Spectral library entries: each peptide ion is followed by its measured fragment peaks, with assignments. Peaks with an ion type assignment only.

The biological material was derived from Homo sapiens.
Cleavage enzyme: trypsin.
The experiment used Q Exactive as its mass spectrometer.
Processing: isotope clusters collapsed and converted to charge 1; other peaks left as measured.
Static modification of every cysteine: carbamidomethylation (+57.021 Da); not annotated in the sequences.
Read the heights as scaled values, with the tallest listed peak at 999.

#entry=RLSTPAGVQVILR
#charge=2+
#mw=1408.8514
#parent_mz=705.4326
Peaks
#1 101.071	20 = imm Q
#2 175.119	78 = y1
#3 271.175	22 = y2-NH3
#4 288.203	26 = y2
#5 782.453	19 = b8
#6 910.509	17 = b9
#7 952.593	39 = y9
#8 1009.581	24 = b10
#9 1140.668	29 = y11
#10 1235.737	16 = b12
#11 1253.750	23 = y12
#12 1409.861	999 = precursor
//
Confidence: 99%

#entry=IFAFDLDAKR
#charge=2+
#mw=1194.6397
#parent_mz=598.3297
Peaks
#1 120.081	999 = imm F
#2 175.119	349 = y1
#3 233.164	387 = a2
#4 261.160	300 = b2
#5 332.195	62 = b3
#6 374.252	130 = y3
#7 432.733	29 = y7(2+)
#8 489.276	63 = y4
#9 602.360	113 = y5
#10 717.387	226 = y6
#11 864.460	176 = y7
#12 935.494	466 = y8
#13 1082.560	138 = y9
//
Confidence: 99%

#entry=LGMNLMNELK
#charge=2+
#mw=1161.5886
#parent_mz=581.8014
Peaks
#1 102.055	120 = imm E
#2 104.053	999 = imm M
#3 129.102	470 = y1-H2O
#4 130.086	212 = y1-NH3
#5 143.118	207 = a2
#6 147.113	406 = y1
#7 161.074	124 = internal GM-CO
#8 171.113	311 = b2
#9 189.069	88 = internal GM
#10 200.139	130 = internal NL-CO
#11 228.134	78 = internal NL
#12 244.092	115 = internal NE
#13 246.091	258 = internal MN
#14 260.196	248 = y2
#15 303.112	153 = internal GMN
#16 357.177	73 = internal NEL
#17 359.174	87 = internal MNL
#18 371.228	121 = y3-H2O
#19 375.132	170 = internal MNE
#20 388.199	36 = a4
#21 389.238	91 = y3
#22 399.169	40 = b4-NH3
#23 416.197	95 = b4
#24 486.259	37 = y4-NH3
#25 488.217	94 = internal LMNE
#26 503.283	293 = y4
#27 634.319	584 = y5
#28 747.406	310 = y6
#29 844.418	168 = y7-NH3
#30 861.449	552 = y7
#31 992.485	134 = y8
#32 1032.478	83 = y9-NH3
#33 1049.513	568 = y9
//
Confidence: 99%